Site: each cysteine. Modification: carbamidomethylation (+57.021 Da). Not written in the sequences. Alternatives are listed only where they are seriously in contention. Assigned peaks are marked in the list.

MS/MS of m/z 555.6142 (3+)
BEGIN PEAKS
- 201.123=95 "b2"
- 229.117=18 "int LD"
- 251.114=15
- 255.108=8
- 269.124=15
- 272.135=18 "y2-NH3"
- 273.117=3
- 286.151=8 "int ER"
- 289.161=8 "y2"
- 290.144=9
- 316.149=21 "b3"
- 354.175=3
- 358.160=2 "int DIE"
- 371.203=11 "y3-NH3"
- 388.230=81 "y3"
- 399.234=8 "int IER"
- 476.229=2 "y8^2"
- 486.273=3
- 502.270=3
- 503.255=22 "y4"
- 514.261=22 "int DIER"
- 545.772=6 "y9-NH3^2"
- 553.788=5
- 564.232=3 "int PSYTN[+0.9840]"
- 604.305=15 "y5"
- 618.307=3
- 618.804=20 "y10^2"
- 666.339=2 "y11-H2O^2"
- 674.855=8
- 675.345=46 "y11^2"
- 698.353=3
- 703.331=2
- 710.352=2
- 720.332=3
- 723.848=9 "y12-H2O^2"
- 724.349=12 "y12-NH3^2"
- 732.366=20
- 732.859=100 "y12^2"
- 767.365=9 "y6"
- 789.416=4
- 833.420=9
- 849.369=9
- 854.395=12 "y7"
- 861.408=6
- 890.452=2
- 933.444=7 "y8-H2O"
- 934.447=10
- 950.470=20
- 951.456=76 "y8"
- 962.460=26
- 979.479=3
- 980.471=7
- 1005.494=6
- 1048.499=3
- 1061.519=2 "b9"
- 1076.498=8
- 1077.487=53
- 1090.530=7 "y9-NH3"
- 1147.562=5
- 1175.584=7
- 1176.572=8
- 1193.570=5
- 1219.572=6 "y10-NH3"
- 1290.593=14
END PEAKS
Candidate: SLDIERPSYTN[+0.9840]VNR
Match confidence: 99%
Chemical formula: C70H113N21O26
Monoisotopic mass: 1663.8166 Da
Intensity explained: 68%
Bond coverage: 10 of 13
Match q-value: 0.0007
Neutral mass: 1663.821 Da
Residues the ladder does not order: S1-L2, E5-R6, N13-R14

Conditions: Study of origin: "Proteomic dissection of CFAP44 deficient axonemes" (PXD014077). This one is from Leishmania mexicana MHOM/GT/2001/U1103. The study asks how loss of the axonemal protein CFAP44 changes the protein composition of the Leishmania mexicana flagellar axoneme. Flagellar skeletons were purified from CFAP44 knockout promastigotes and the parental Cas9 T7 line and compared by label-free quantitative proteomics. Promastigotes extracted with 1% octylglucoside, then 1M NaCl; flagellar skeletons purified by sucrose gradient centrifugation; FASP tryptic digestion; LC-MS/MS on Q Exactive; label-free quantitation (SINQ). Conditions of this sample: strain: MHOM/GT/2001/U1103 Cas9 T7; material: flagellar skeletons (axonemes) of promastigotes; genotype: parental (Cas9 T7); extract: detergent- and salt-insoluble flagellar skeleton fraction. Proteolysis was carried out with trypsin. Mass spectrometer Q Exactive, fragmentation HCD.